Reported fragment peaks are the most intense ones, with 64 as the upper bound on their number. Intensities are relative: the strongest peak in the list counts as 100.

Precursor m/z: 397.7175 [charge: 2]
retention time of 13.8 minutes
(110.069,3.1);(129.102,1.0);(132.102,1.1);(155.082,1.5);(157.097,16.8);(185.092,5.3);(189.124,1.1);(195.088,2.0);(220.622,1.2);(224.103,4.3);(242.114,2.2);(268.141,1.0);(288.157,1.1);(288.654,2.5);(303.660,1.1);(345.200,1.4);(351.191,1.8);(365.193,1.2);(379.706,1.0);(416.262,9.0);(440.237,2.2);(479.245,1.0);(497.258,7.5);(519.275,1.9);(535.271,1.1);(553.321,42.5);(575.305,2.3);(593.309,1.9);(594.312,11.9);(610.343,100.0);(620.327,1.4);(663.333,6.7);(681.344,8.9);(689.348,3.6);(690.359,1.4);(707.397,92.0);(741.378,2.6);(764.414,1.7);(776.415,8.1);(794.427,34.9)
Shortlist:
1. SPGHRAGL: 0.99
Calculated monoisotopic mass: 793.4195 Da
Error: +1.2 ppm
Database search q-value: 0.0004
Measured neutral mass: 793.420 Da
Residues whose order the peaks leave open: none
What each peak is:
(110.069,3.1) <imm(H)>;(129.102,1.0) <?>;(132.102,1.1) <y1>;(155.082,1.5) <internal PG>;(157.097,16.8) <a2>;(185.092,5.3) <b2>;(189.124,1.1) <y2>;(195.088,2.0) <internal GH>;(220.622,1.2) <?>;(224.103,4.3) <b3-H2O>;(242.114,2.2) <b3>;(268.141,1.0) <b5++>;(288.157,1.1) <?>;(288.654,2.5) <?>;(303.660,1.1) <b6++>;(345.200,1.4) <?>;(351.191,1.8) <internal GHR>;(365.193,1.2) <?>;(379.706,1.0) <?>;(416.262,9.0) <y4>;(440.237,2.2) <?>;(479.245,1.0) <?>;(497.258,7.5) <?>;(519.275,1.9) <?>;(535.271,1.1) <b5>;(553.321,42.5) <y5>;(575.305,2.3) <?>;(593.309,1.9) <?>;(594.312,11.9) <?>;(610.343,100.0) <y6>;(620.327,1.4) <?>;(663.333,6.7) <b7>;(681.344,8.9) <?>;(689.348,3.6) <?>;(690.359,1.4) <?>;(707.397,92.0) <y7>;(741.378,2.6) <?>;(764.414,1.7) <?>;(776.415,8.1) <?>;(794.427,34.9) <p>

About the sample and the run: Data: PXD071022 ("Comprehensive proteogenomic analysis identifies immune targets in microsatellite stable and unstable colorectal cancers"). The sample originates from Homo sapiens. Recorded for this sample: material: primary tumor tissue (colon); clinical group: colorectal adenocarcinoma; extract: HLA class I peptides (W6/32 immunoprecipitation). The spectra come from peptides that were not subjected to protease digestion. Recorded on Orbitrap Ascend.